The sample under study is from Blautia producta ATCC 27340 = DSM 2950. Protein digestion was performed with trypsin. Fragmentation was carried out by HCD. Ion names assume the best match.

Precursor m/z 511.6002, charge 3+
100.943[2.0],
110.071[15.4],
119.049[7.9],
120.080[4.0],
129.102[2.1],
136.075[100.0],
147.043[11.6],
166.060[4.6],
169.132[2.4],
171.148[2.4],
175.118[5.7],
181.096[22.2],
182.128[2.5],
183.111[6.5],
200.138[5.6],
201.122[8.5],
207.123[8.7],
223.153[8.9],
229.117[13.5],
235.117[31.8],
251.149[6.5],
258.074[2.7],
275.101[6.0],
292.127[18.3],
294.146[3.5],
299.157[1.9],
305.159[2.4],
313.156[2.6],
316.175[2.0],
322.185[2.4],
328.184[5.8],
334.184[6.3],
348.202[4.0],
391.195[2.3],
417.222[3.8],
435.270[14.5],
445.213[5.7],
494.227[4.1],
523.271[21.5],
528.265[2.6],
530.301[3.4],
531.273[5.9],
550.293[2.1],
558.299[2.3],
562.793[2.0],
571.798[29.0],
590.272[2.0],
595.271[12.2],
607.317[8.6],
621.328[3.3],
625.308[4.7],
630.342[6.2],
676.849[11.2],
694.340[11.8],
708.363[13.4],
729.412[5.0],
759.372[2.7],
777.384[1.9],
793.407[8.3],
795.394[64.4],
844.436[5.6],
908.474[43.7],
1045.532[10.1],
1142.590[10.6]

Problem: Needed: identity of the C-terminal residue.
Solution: That is arginine (R).

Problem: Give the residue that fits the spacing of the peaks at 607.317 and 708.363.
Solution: The spacing comes out at 101.046. That corresponds to threonine (T), residue mass 101.048.

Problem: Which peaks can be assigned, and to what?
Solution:
* 110.071 = imm. H
* 120.080 = imm. F
* 136.075 = imm. Y
* 175.118 = y1
* 183.111 = IS-H2O internal
* 201.122 = IS internal
* 207.123 = PH-CO internal
* 223.153 = HI-CO internal
* 229.117 = DI internal
* 235.117 = PH internal
* 251.149 = HI internal
* 275.101 = b2-NH3
* 292.127 = b2
* 305.159 = y2-NH3
* 313.156 = b5^2
* 322.185 = y2
* 334.184 = VPH internal
* 348.202 = PHI internal
* 391.195 = b3
* 435.270 = y3
* 523.271 = y9^2
* 550.293 = y4
* 562.793 = y10-H2O^2
* 571.798 = y10^2
* 607.317 = y5
* 621.328 = y11^2
* 625.308 = b5
* 676.849 = y12-NH3^2
* 708.363 = y6
* 777.384 = y7-H2O
* 795.394 = y7
* 908.474 = y8
* 1045.532 = y9
* 1142.590 = y10

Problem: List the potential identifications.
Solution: YQVPHISTGDIFR
Confidence in the match: 99%
Not ruled out: nothing close

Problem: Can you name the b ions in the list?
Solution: b2, b3 and b5.

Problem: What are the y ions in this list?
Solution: y1, y2, y3, y4, y5, y6, y7, y8, y9, y10 and y11.

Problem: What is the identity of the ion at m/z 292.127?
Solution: That peak, m/z 292.127, is b2: the first 2 residues (YQ), charge 1+.